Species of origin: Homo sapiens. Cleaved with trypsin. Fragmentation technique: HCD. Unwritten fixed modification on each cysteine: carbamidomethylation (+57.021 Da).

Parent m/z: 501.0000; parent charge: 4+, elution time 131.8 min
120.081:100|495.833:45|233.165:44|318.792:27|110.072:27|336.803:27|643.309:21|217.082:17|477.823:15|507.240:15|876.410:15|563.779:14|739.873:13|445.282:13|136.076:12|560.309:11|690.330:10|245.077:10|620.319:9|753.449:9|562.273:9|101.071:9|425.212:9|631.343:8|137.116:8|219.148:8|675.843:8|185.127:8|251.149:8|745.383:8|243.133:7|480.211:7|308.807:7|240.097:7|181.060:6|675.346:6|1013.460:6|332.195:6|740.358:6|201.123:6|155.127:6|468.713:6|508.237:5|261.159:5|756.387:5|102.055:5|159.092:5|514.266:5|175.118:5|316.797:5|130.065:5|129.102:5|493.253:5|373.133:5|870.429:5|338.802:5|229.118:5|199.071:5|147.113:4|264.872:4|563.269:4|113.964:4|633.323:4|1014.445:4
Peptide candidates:
* FIDEQQILHWQHYSR as its M+1 isotope (90%)
Mods: none; Elemental formula: C92H130N26O25; Monoisotopic mass: 1998.9700 Da; Bond coverage: 9 of 14; Neutral mass: 1999.971 Da (M+1 peak); Order taken from the database: F1-I2, D3-Q6, Y13-S14
Marked peaks: 101.071 [Imm-Q], 102.055 [Imm-E], 110.072 [Imm-H], 120.081 [Imm-F], 136.076 [Imm-Y], 159.092 [Imm-W], 175.118 [y1], 201.123 [internal ID-CO], 217.082 [internal DE-CO], 229.118 [internal ID], 233.165 [a2], 245.077 [internal DE], 251.149 [internal LH], 261.159 [b2], 373.133 [internal DEQ], 425.212 [y3], 507.240 [y7++], 562.273 [y4], 563.779 [y8++], 620.319 [y9++], 675.346 [y10-H2O++], 675.843 [y10-NH3++], 690.330 [y5], 739.873 [y11-NH3++], 870.429 [y13++], 876.410 [y6], 1013.460 [y7]